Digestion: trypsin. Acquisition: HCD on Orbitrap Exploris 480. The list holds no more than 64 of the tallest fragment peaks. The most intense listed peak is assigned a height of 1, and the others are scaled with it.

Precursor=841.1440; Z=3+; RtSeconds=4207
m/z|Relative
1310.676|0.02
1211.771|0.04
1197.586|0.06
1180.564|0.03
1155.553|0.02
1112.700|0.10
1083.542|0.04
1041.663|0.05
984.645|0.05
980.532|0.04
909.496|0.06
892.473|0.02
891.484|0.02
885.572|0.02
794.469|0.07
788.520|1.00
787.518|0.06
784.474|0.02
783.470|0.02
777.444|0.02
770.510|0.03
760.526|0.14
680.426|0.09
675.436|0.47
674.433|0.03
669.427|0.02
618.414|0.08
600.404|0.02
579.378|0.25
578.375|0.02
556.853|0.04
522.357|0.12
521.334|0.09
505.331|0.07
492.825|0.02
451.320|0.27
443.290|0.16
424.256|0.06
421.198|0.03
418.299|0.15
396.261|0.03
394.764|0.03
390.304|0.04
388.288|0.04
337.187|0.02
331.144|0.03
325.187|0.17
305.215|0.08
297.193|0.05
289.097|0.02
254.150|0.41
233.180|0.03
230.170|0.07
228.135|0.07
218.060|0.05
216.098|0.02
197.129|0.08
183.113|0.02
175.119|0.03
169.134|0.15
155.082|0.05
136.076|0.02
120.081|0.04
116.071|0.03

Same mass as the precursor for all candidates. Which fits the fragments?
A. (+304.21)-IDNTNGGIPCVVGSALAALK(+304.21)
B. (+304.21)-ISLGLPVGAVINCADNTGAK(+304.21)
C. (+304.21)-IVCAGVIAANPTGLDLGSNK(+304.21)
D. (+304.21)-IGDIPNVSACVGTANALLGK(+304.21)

(+304.21)-ISLGLPVGAVINCADNTGAK(+304.21) (B).

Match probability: 0.99
Fragment matches: 169.13 PV-CO internal; 197.13 PV internal; 216.10 NT internal; 218.06 NC internal; 228.14 IN internal; 254.15 PVG internal; 289.10 NCA internal; 305.22 cleaved tag; 325.19 PVGA internal; 331.14 INC internal; 390.30 a1; 418.30 b1; 424.26 PVGAV internal; 451.32 y1; 505.33 b2; 522.36 y2; 579.38 y3; 600.40 b3-H2O; 618.41 b3; 675.44 b4; 680.43 y4; 760.53 a5; 770.51 b5-H2O; 777.44 y5-NH3; 788.52 b5; 794.47 y5; 885.57 b6; 891.48 y6-H2O; 892.47 y6-NH3; 909.50 y6; 980.53 y7; 984.65 b7; 1041.66 b8; 1083.54 y8; 1112.70 b9; 1180.56 y9-NH3; 1197.59 y9; 1211.77 b10; 1310.68 y10